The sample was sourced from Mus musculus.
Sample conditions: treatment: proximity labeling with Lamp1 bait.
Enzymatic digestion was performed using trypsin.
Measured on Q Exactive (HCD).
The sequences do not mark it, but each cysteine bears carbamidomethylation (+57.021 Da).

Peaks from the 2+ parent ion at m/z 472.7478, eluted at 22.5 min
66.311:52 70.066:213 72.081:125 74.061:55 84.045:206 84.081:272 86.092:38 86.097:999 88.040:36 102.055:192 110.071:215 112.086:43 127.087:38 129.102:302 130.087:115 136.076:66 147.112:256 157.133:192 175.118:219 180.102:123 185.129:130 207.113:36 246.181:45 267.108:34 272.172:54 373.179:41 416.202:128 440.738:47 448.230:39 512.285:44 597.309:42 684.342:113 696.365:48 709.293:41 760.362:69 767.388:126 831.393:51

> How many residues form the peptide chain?
Peptide length = 8 residues.

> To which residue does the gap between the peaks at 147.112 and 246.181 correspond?
Delta = 99.069; match: valine (V) (residue mass 99.068).

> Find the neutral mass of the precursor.
943.481 Da [(m/z − 1.00728) × 2].

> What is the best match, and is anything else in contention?
1. IATM(ox)HEVK (high, 99%)

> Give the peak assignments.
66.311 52 none
70.066 213 none
72.081 125 immonium V
74.061 55 immonium T
84.045 206 immonium E-H2O
84.081 272 immonium K-NH3
86.092 38 none
86.097 999 immonium L/I
88.040 36 none
102.055 192 immonium E
110.071 215 immonium H
112.086 43 none
127.087 38 none
129.102 302 y1-H2O
130.087 115 y1-NH3
136.076 66 none
147.112 256 y1
157.133 192 a2
175.118 219 none
180.102 123 none
185.129 130 b2
207.113 36 none
246.181 45 y2
267.108 34 internal HE
272.172 54 none
373.179 41 none
416.202 128 y7^2
440.738 47 none
448.230 39 none
512.285 44 y4
597.309 42 none
684.342 113 none
696.365 48 y6-CH4SO
709.293 41 none
760.362 69 y6
767.388 126 none
831.393 51 y7

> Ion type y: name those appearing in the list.
y1, y2, y4, y6 and y7.

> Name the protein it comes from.
Elongation factor G, mitochondrial (Gfm1, Q8K0D5), residues 74 to 81.

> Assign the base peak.
m/z 86.097 is identified as immonium L/I, representing the immonium ion of leucine or isoleucine.

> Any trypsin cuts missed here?
None were missed.